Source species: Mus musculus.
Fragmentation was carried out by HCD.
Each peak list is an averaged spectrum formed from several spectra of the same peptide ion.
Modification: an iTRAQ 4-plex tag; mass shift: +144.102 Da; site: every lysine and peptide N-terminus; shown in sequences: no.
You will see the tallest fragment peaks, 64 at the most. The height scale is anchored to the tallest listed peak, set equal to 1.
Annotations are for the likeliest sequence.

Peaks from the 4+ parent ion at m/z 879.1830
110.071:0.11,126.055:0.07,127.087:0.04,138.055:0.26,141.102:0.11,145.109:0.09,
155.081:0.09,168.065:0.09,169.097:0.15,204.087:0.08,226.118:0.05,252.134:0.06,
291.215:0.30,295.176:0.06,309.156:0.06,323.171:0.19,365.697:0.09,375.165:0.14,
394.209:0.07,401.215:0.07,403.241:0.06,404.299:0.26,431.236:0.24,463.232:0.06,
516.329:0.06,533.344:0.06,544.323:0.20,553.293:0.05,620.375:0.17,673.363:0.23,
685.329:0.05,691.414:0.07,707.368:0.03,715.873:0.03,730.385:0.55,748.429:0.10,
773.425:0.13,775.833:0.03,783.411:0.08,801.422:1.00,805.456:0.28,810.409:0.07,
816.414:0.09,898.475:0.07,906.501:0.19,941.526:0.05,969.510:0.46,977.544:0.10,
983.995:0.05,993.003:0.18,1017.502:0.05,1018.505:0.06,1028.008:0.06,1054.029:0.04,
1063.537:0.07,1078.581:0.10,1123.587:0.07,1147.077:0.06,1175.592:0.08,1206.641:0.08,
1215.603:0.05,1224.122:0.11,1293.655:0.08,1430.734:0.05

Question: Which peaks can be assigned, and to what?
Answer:
mz,ion
291.215,y(1)+ +K
404.299,y(2)+ +L
533.344,y(3)+ +E
620.375,y(4)+ +S
691.414,y(5)+ +A
748.429,y(6)+ +G
805.456,y(7)+ +G
906.501,y(8)+ +T
977.544,y(9)+ +A
1078.581,y(10)+ +T
1206.641,y(12)+ +GA
1430.734,y(14)+ +HS
715.873,y(14)++
993.003,y(19)++
431.236,b(3)+ +ASQ
544.323,b(4)+ +L
673.363,b(5)+ +E
730.385,b(6)+ +G
801.422,b(7)+ +A
898.475,b(8)+ +P
969.510,b(9)+ +A
1123.587,b(11)+ +PG
707.368,y(14)-NH3++
983.995,y(19)-H2O++
1147.077,y(23)-H3PO4++
1175.592,y(24)-H3PO4++
1224.122,y(25)-H3PO4++
783.411,b(7)-H2O+
516.329,a(4)+
773.425,a(7)+
941.526,a(9)+
127.087,internal-PG-CO
141.102,internal-AP-CO
155.081,internal-PG
169.097,internal-AP
226.118,internal-PQ
252.134,internal-PGP
323.171,internal-PAPG
394.209,internal-PGPAA
110.071,imm H
145.109,intact tag

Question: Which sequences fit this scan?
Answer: ASQLEGAPAPGPAAS[Phospho]PQTLDHSGATATGGASELK [95%]

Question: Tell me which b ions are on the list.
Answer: b3, b4, b5, b6, b7, b8, b9 and b11.

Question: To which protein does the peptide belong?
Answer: Hepatocyte nuclear factor 3-alpha (Foxa1, P35582), residues 313 to 346.

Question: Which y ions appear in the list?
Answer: y1, y2, y3, y4, y5, y6, y7, y8, y9, y10, y12, y14 and y19.